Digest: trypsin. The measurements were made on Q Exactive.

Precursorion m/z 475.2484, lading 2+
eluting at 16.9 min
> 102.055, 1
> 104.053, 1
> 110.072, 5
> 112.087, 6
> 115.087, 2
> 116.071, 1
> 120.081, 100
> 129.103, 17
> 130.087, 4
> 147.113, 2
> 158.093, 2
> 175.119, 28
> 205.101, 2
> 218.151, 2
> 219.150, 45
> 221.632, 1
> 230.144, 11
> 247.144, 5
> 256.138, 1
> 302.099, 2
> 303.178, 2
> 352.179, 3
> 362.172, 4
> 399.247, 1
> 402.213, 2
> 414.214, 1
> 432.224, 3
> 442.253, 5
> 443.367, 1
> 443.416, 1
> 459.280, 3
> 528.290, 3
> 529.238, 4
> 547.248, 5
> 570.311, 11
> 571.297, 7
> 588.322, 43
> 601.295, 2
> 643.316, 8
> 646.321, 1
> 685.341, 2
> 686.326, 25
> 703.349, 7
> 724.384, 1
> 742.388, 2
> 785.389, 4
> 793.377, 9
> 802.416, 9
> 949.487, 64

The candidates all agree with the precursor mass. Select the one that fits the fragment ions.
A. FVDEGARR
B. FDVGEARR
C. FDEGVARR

Candidate A. Count the b and y ions that match: 9 for A, 4 for B and 2 for C.

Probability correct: 99%
Explained peaks:
102.055,immonium E
112.087,immonium R-NH3
120.081,immonium F
158.093,y(1)-NH3
175.119,y(1)
219.150,a(2)
221.632,y(4)-NH3^2
230.144,y(4)^2
247.144,b(2)
302.099,int DEG
352.179,y(6)^2
362.172,b(3)
414.214,int EGAR
442.253,y(4)-NH3
459.280,y(4)
570.311,y(5)-H2O
571.297,y(5)-NH3
588.322,y(5)
685.341,y(6)-H2O
686.326,y(6)-NH3
703.349,y(6)
785.389,y(7)-NH3
802.416,y(7)
949.487,parent